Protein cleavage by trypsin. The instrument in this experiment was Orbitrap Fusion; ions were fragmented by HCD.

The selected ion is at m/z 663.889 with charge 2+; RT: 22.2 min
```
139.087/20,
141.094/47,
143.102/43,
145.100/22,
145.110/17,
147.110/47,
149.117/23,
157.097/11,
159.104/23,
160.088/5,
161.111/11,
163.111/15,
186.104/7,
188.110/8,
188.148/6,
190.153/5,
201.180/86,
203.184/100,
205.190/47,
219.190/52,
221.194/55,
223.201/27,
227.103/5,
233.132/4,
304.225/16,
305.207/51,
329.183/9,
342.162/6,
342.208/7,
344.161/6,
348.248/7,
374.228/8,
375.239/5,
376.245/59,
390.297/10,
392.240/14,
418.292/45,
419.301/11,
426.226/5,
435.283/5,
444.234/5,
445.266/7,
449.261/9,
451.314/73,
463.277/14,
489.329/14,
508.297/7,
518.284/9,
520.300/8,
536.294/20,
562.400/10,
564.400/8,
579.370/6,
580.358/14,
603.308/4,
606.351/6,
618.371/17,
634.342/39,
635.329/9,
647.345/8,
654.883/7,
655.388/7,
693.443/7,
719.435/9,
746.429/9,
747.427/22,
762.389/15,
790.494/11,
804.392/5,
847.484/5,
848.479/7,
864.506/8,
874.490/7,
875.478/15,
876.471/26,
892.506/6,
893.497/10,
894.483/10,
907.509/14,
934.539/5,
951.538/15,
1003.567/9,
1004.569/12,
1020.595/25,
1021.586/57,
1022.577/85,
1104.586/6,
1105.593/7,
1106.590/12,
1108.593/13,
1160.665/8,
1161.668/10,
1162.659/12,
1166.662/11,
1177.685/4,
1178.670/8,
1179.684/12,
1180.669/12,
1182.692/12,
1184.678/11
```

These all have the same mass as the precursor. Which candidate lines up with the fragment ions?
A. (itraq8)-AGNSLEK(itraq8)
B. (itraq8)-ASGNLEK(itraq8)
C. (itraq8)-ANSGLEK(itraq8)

B, (itraq8)-ASGNLEK(itraq8). Tally of matched b and y ions: 8 for A, 11 for B and 8 for C.

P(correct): 0.99
Ion assignments: a1 = 348.248; b1 = 376.245; a2 = 435.283; b2-H2O = 445.266; y1 = 451.314; b2 = 463.277; b3 = 520.300; y2 = 580.358; a4 = 606.351; b4 = 634.342; prec-H2O++ = 654.883; prec-NH3++ = 655.388; y3 = 693.443; a5 = 719.435; b5 = 747.427; y5-NH3 = 847.484; a6 = 848.479; y5 = 864.506; b6 = 876.471; y6 = 951.538